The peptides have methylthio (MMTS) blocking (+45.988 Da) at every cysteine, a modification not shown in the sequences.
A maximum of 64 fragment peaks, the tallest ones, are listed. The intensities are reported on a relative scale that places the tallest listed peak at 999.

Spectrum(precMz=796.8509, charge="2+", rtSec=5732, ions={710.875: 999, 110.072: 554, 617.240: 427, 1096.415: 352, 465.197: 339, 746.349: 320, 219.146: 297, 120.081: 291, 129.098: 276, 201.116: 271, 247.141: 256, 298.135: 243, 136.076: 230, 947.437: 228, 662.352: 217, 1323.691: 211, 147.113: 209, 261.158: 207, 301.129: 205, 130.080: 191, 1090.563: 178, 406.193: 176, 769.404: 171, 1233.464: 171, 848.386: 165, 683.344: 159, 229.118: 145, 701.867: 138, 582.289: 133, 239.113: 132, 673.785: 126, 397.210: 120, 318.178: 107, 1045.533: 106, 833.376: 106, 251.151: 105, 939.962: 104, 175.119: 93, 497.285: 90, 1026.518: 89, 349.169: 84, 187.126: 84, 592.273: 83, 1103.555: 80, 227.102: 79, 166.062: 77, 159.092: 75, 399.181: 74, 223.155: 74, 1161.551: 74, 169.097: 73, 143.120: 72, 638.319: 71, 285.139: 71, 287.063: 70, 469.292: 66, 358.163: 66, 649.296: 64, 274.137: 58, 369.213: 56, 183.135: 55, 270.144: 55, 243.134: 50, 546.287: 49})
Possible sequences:
- FVIHCNSPGWGSDK 99%
Modified residues: only the fixed ones | Explained intensity: 39% | Backbone bonds with an ion: 11 of 13 | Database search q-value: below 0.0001
Fragment assignments: imm(H) 110.072, imm(F) 120.081, y1 147.113, imm(W) 159.092, a2 219.146, b2 247.141, GWG internal 301.129, y3 349.169, y4 406.193, a4 469.292, b4 497.285, y5 592.273, y11++ 617.240, y6 649.296, y12++ 673.785, y7 746.349, y8 833.376, y9 947.437, y10 1096.415, y11 1233.464
Probable second peptide in the scan: GLPPSLTELHLDGNK (2+, m/z 795.93): y3 318.178, y5 546.287, y6 683.344, y9 1026.518, y12 1323.691

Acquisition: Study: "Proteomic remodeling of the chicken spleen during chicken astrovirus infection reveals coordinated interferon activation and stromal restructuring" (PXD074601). The biological material was derived from Gallus gallus. Sample details: strain: specific-pathogen-free White Leghorn; material: spleen; time: 4 days post-infection. The proteins were cleaved with trypsin. The measurements were made on Q Exactive.